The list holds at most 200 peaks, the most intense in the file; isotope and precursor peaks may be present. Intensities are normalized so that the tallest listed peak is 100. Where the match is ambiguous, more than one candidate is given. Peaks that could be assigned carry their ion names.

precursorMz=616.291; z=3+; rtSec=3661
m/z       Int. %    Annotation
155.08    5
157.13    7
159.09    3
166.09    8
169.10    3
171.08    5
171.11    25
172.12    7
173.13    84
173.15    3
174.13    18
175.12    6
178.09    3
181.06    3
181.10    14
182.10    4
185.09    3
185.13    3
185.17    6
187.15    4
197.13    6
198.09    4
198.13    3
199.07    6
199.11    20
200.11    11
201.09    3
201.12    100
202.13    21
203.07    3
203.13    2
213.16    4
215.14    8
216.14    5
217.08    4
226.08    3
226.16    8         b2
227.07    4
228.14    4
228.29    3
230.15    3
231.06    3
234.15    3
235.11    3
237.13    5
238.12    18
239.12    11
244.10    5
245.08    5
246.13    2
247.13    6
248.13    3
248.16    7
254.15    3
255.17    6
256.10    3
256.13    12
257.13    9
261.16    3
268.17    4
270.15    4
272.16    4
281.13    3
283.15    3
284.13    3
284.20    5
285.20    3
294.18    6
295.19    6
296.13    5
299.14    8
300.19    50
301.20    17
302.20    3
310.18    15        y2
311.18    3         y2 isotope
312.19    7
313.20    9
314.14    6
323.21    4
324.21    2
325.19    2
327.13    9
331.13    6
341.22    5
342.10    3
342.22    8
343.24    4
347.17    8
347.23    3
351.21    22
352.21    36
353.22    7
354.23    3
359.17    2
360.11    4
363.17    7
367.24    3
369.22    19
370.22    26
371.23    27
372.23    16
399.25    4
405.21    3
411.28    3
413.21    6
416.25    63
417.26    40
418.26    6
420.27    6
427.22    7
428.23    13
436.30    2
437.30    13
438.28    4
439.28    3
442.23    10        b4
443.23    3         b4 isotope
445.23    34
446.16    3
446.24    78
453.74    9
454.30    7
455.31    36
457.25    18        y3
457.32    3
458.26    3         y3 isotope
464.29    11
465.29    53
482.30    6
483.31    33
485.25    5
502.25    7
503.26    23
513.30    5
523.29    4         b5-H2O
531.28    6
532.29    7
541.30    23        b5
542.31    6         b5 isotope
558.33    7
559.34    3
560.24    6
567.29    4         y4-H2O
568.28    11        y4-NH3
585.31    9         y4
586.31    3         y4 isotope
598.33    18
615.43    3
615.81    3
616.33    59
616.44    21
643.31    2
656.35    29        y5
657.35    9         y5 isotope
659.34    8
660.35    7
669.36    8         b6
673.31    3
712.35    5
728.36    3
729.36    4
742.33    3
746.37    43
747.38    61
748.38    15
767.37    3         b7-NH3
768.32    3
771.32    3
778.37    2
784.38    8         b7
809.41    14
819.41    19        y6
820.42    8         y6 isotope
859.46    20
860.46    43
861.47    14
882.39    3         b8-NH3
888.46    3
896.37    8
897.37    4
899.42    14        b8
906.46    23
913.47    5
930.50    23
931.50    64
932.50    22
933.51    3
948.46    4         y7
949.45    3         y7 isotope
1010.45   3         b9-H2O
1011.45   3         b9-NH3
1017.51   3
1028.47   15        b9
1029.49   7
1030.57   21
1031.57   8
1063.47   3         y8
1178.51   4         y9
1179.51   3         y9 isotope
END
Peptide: KPSEVQDDEYAQFYK (prob. 90%)
Modifications: none | Molecular formula: C83H119N19O29 | Matched intensity: 12% | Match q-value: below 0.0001 | Organism: Bombyx mori | Precursor neutral mass: 1845.851 Da | Order not fixed by the main ion series: K1-P2, S3-E4, Y14-K15

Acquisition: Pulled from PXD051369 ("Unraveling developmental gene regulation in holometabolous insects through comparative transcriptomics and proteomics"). The analysed material came from Bombyx mori. Recorded for this sample: material: whole animal; time: egg, freshly laid (white); stage: egg. Proteolysis was carried out with trypsin. Mass spectrometer: Orbitrap Exploris 480. Fragmentation method: HCD.